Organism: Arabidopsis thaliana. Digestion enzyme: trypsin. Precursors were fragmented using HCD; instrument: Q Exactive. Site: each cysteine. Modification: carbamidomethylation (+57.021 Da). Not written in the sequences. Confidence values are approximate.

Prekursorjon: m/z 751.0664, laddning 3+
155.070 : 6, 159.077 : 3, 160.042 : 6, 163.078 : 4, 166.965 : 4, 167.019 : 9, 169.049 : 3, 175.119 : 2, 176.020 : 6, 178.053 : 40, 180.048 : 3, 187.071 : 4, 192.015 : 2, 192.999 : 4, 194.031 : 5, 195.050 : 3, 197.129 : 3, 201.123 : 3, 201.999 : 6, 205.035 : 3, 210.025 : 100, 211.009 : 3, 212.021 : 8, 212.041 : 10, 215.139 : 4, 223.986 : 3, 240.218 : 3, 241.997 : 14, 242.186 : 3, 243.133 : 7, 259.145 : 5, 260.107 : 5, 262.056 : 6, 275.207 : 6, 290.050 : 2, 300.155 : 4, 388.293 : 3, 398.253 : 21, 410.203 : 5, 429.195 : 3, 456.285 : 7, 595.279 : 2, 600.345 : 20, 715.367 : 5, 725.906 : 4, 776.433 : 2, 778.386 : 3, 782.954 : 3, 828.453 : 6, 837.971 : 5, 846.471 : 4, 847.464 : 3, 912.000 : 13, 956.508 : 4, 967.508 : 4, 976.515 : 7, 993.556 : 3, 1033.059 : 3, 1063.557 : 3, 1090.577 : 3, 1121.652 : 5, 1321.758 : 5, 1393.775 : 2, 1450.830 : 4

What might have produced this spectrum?
ADLEMQIESLKEELAYLKK - very strong, 99%

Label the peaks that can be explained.
159.077 [a2], 187.071 [b2], 275.207 [y2], 300.155 [b3], 388.293 [y3], 429.195 [b4], 725.906 [y12++], 837.971 [y14-NH3++], 846.471 [y14++], 912.000 [y15++], 967.508 [y16-H2O++], 976.515 [y16++], 993.556 [y8], 1033.059 [y17++], 1090.577 [y18++], 1121.652 [y9], 1321.758 [y11], 1450.830 [y12]

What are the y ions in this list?
y2, y3, y8, y9, y11, y12, y14, y15, y16, y17 and y18.

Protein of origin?
Keratin, type I cytoskeletal 14 (KRT14, P02533, Homo sapiens), residues 233 to 251.

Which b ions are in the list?
b2, b3 and b4.